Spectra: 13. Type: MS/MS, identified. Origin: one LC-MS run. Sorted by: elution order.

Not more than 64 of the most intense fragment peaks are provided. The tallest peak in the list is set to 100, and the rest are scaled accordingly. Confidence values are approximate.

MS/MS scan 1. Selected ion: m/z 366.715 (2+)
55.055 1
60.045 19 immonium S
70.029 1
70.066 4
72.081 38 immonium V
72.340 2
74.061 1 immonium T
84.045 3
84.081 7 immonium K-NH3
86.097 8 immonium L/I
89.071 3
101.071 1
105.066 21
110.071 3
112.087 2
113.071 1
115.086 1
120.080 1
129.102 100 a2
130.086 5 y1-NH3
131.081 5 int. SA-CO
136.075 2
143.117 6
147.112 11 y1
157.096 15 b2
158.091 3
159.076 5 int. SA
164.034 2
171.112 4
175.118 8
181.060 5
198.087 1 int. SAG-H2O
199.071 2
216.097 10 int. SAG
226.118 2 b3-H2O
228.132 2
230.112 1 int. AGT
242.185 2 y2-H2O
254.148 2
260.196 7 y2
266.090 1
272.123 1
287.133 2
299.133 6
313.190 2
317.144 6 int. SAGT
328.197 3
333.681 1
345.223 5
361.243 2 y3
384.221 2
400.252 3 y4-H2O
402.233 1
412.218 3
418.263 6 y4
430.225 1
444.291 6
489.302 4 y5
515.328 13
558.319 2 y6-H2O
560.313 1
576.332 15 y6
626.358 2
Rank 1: GVSAGTLK (prob. 99%)

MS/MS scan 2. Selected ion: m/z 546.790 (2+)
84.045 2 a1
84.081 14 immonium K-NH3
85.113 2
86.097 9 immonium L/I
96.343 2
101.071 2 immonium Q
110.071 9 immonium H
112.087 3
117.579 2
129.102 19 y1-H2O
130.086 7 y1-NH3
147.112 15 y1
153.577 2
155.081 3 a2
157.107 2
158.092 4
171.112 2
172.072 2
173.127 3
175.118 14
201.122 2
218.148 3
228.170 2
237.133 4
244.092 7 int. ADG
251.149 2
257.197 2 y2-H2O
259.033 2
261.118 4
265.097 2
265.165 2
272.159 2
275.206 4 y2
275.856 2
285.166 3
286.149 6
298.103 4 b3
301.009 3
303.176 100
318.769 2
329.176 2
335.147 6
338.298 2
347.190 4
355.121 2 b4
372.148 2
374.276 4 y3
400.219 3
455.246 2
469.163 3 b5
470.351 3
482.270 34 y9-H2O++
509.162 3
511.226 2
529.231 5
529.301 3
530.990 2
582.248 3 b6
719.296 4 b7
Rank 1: (pyro)-QADGNLHVKK (prob. 99%)

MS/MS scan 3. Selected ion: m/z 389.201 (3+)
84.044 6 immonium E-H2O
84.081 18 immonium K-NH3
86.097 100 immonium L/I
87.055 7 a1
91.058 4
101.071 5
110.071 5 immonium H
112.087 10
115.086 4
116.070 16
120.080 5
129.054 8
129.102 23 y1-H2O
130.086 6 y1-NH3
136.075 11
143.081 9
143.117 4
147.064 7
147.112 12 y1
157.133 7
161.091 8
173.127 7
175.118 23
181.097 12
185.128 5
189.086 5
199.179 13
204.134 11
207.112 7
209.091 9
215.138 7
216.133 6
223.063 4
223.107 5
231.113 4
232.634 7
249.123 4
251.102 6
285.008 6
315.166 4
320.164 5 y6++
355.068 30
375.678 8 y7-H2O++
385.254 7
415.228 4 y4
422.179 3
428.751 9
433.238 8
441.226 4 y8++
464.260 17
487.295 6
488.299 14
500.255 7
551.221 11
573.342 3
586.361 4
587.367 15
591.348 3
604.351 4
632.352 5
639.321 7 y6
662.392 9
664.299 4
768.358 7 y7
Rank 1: NGLIESHNGPK (prob. 99%)

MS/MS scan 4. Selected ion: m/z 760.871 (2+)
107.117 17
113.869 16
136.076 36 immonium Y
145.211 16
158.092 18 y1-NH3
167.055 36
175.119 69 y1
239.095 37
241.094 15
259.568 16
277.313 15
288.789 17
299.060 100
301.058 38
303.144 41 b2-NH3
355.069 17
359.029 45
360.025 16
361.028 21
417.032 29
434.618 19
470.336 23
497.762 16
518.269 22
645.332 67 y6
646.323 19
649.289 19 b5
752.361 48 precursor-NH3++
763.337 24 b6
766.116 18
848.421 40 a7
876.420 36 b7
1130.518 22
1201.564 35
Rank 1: YRAEENIPSASQR (prob. 90%)

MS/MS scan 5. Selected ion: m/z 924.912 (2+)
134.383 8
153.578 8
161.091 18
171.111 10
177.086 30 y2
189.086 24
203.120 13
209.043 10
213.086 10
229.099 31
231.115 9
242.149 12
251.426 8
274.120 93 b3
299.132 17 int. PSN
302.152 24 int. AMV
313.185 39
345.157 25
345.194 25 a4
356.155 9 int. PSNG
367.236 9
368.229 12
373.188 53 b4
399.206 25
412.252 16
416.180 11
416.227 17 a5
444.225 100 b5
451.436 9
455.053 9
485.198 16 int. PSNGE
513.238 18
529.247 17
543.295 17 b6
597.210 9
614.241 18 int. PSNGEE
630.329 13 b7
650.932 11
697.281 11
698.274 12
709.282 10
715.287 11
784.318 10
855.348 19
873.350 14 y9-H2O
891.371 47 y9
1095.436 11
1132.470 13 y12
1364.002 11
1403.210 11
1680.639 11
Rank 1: AAMVAVSSGPSPSNGEETSA (prob. 90%)

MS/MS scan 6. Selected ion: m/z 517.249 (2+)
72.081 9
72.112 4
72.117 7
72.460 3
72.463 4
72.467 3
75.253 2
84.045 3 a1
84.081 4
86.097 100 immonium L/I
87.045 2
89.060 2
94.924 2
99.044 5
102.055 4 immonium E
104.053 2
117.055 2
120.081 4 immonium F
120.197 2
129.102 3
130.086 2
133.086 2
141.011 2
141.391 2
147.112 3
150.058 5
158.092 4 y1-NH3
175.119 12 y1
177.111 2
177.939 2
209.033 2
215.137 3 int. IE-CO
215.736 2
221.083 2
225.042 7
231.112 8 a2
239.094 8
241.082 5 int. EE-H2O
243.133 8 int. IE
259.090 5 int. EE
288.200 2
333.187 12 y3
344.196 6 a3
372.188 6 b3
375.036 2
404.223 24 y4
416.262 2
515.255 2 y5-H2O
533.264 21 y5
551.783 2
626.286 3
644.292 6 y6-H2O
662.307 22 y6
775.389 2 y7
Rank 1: (pyro)-QFIEEAGTR (prob. 99%)

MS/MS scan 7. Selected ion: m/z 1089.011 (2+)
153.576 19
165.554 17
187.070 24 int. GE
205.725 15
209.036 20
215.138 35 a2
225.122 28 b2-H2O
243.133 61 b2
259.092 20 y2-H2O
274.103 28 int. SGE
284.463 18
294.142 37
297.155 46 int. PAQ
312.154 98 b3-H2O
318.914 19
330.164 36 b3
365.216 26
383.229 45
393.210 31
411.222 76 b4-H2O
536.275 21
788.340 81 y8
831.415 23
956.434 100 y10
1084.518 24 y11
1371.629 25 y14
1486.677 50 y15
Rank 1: ELSVYVDDTAKPAPAQASGEE (prob. 90%)

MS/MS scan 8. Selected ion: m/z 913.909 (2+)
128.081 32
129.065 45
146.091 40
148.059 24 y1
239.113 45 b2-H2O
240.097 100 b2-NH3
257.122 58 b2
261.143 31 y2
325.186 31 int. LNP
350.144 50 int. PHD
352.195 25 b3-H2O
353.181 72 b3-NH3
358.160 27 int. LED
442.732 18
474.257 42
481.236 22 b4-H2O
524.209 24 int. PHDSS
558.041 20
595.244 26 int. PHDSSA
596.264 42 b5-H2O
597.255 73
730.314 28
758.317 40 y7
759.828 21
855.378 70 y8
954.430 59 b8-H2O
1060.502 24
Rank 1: QQLEDMLNPHDSSALE (prob. 90%)

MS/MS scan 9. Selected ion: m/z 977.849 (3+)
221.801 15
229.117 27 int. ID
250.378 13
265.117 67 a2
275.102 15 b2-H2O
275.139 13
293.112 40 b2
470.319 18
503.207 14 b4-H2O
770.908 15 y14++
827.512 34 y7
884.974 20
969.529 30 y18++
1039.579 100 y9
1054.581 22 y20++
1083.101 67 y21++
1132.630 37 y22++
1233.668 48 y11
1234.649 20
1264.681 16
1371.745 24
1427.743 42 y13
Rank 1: EYIDFVGGIAVNILGHGHPDLVQAIQR (prob. 90%)

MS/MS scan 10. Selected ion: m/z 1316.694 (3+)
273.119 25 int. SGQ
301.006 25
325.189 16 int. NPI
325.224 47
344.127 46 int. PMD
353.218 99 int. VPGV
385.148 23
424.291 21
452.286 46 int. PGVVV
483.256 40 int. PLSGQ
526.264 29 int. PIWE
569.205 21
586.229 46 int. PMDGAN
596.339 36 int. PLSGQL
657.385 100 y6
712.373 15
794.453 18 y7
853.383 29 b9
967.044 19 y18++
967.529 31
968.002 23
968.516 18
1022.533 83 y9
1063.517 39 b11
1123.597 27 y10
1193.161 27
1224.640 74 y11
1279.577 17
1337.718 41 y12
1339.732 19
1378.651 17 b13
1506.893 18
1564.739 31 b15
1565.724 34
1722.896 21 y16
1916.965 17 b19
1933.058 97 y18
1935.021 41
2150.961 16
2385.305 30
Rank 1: GPIPMDGANPIWESVPGVVVPLSGQLITTPMHPNISVK (prob. 90%)

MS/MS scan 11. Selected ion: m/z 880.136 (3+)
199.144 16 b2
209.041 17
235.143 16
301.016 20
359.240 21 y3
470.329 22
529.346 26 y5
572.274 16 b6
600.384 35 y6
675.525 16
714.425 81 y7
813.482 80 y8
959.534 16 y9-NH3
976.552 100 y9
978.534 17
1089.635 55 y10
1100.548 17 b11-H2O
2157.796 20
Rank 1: VVNDGSINAFTFGGGLLYVNAGLIAR (prob. 90%)

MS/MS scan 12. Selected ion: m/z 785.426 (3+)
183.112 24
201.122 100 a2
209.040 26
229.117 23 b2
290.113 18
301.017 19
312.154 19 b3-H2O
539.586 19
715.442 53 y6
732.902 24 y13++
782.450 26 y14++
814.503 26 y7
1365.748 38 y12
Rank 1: EVTSGGLFVVGDELHVILSNLR (prob. 90%)

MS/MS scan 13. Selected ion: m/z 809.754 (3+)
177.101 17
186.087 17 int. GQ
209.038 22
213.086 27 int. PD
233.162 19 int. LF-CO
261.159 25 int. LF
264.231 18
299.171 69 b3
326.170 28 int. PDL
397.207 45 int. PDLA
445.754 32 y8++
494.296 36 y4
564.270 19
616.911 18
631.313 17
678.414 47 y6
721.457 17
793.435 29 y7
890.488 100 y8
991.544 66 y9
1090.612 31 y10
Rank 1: IGQLFMVGFDGTAVTPDLASFIK (prob. 90%)

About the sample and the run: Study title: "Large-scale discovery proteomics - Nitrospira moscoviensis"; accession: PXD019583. The sample material stems from Nitrospira moscoviensis. The sample: run type: fraction series; strain: M-1; genome: NZ_CP011801.1; material: cells; medium: NOB mineral salts medium with nitrite; setting: membrane bioreactor, steady state; extract: soluble protein fraction, high pH reversed-phase fractionated; fraction: high pH fraction 2. enzyme=trypsin. Data acquired on Q Exactive.